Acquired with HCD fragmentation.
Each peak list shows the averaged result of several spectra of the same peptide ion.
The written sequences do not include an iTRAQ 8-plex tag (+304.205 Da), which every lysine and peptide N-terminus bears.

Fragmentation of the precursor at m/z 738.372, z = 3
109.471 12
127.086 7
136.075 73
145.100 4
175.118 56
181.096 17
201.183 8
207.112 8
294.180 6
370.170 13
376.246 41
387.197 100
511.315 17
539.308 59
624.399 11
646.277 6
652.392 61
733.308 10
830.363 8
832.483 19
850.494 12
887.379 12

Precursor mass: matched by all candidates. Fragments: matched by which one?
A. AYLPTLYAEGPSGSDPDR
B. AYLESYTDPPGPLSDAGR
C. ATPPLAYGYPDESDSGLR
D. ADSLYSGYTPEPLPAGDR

AYLPTLYAEGPSGSDPDR, labeled A.

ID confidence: very strong, 99%
Annotated peaks: 175.118 y1, 387.197 y3, 646.277 y6, 733.308 y7, 830.363 y8, 887.379 y9, 376.246 b1, 539.308 b2, 652.392 b3, 850.494 b5, 370.170 y3-NH3, 832.483 b5-H2O, 511.315 a2, 624.399 a3, 136.075 imm Y